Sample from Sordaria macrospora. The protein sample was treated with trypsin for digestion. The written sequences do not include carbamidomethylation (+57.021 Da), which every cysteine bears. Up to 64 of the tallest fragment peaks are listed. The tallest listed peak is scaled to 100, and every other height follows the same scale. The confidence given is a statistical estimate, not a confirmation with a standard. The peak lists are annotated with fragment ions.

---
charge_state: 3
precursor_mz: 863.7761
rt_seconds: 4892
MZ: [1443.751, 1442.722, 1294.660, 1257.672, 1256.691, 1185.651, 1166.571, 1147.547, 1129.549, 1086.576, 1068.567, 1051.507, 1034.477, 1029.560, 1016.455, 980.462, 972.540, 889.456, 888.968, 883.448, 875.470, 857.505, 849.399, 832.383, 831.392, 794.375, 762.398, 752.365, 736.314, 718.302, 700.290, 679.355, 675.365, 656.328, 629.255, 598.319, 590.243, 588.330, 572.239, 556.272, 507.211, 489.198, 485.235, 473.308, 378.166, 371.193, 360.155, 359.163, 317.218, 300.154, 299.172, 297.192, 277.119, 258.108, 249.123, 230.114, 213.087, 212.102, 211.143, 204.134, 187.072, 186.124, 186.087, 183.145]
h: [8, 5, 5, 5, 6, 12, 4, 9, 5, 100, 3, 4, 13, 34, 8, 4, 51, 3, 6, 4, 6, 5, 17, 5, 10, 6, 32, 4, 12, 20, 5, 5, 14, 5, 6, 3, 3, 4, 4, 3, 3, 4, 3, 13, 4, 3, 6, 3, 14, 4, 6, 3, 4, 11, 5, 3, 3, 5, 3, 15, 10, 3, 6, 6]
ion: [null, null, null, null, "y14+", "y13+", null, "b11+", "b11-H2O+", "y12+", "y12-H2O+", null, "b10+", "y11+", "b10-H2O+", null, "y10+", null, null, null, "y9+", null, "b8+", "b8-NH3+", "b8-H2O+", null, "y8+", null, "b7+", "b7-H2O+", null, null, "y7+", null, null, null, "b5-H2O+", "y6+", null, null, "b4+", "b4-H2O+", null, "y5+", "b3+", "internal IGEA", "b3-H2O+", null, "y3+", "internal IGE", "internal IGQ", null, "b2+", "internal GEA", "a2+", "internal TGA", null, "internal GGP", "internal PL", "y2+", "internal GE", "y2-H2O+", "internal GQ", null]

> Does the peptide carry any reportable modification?
Yes. To report: deamidation on Q1.

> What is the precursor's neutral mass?
Neutral mass = 3 × (m/z − 1.00728) = 2588.306 Da.

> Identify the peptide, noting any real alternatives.
Q[Deamidated]FTETGAIGQIGEAVGGPLSSDGVIGK, probability 99%

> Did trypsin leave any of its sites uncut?
None.